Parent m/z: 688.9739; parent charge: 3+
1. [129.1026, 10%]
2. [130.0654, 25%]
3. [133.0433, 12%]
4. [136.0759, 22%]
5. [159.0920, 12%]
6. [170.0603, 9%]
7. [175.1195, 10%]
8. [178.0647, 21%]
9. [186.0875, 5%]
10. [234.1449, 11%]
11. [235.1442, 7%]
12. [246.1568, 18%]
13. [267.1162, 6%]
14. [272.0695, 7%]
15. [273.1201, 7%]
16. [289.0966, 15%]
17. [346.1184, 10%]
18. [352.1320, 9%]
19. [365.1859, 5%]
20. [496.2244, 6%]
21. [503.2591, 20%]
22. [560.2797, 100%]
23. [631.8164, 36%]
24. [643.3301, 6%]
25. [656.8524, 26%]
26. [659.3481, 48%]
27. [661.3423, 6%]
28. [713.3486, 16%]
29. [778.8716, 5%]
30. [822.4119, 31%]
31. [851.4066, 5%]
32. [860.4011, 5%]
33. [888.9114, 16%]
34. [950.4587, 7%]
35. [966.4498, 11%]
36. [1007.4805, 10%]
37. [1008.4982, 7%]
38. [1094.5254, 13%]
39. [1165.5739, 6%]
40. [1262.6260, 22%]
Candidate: C[Carbamidomethyl]QGYMYPAKDQQVMMSK
Assignment confidence: very strong, 99%
Monoisotopic mass: 2063.8937 Da; Precursor error: +3.0 ppm; Bonds covered: 11 of 16; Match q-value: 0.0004; Neutral mass: 2063.900 Da
Annotated peaks: [(631.8164, "y11(2+)"), (1262.6260, "y11"), (136.0759, "imm(Y)"), (888.9114, "y15(2+)"), (713.3486, "y12(2+)"), (289.0966, "b2"), (1094.5254, "y9"), (133.0433, "a1"), (234.1449, "y2"), (129.1026, "y1-H2O"), (346.1184, "b3"), (352.1320, "internal GYM"), (272.0695, "b2-NH3"), (496.2244, "y4"), (1165.5739, "y10"), (365.1859, "y3"), (860.4011, "y14(2+)"), (851.4066, "y7"), (778.8716, "y13(2+)")]

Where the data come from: Digestion protease: trypsin. MS instrument: Q Exactive | fragmentation: HCD.